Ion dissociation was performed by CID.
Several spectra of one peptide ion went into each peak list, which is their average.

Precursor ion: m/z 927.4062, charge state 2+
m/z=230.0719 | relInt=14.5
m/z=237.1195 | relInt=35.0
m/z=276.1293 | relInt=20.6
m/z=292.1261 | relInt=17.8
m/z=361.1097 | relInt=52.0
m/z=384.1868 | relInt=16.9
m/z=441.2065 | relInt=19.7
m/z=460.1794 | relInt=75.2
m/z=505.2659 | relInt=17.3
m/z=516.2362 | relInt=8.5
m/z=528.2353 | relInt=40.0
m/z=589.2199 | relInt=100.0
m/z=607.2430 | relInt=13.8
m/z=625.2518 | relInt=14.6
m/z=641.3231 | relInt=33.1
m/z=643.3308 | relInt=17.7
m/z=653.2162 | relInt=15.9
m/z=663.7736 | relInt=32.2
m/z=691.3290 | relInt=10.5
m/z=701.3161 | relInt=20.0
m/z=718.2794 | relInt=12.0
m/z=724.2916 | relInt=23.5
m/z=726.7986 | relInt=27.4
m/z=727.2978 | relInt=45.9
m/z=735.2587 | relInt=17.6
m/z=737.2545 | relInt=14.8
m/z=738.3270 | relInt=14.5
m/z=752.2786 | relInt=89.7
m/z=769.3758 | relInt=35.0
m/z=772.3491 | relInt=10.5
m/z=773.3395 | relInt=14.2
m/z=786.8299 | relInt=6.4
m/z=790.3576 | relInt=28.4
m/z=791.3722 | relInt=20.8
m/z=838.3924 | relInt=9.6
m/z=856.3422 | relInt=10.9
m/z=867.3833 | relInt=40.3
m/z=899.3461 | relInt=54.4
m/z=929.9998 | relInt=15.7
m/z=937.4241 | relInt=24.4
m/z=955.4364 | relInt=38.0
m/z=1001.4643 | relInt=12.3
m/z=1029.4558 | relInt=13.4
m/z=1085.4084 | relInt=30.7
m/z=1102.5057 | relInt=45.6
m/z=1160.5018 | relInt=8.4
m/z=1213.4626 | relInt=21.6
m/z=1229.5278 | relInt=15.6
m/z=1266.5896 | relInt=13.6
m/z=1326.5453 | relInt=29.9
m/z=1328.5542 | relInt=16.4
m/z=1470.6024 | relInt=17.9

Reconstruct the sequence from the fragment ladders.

With m/z 927.4062 and charge 2+, the precursor has a neutral mass of 1852.798 Da.

With water plus a proton (19.018) as the starting point, the y ladder from the C-terminus reads:
y2 237.1195: +218.1017 = tentatively A + F, order unknown
y3 384.1868: +147.0673 = F
y4 441.2065: +57.0197 = G
y5 528.2353: +87.0288 = S
y6 641.3231: +113.0878 = L/I
y7 769.3758: +128.0527 = Q
y ion 955.4364: +186.0606 = tentatively W, or A + D, or E + G, order unknown
y ion 1102.5057: +147.0693 = F
Beyond the last y ion, up to the whole peptide (MH+): 751.30 = a stretch of undetermined residues

Stepping through the b ions from the N-terminus, beginning from a proton (1.007):
b2 230.0719: +229.0646 = tentatively D + N, order unknown
b3 361.1097: +131.0378 = M
b4 460.1794: +99.0697 = V
b5 589.2199: +129.0405 = E
b6 752.2786: +163.0587 = Y
b7 899.3461: +147.0675 = F
b ion 1085.4084: +186.0623 = tentatively W, or A + D, or E + G, order unknown
b ion 1213.4626: +128.0542 = Q
b ion 1326.5453: +113.0827 = L/I
b ion 1470.6024: +144.0571 = tentatively G + S, order unknown
Spacing between the final b ion and MH+ minus water: 365.19 = a stretch of undetermined residues

Putting the steps together: (229.0646 Da)MVEYF(186.0623 Da)QLSGF(218.1017 Da). This is not a full sequence. L = Leu or Ile.

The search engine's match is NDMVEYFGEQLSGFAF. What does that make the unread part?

- ND: calculated 229.070, observed 229.0646
- GE: calculated 186.064, observed 186.0623
- AF: calculated 218.106, observed 218.1017
Total: 1852.798 Da calculated, 1852.798 Da from the precursor.

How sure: firm
Explained peaks: {"b2": 230.07, "y2": 237.12, "int GFA": 276.13, "int SGF": 292.13, "b3": 361.11, "y3": 384.19, "y4": 441.21, "b4": 460.18, "y5": 528.24, "b5": 589.22, "y6": 641.32, "a6": 724.29, "b6-NH3": 735.26, "b6": 752.28, "y7": 769.38, "b7": 899.35, "y9-H2O": 937.42, "y9": 955.44, "b9": 1085.41, "y10": 1102.51, "b10": 1213.46, "b11": 1326.55, "b13": 1470.60}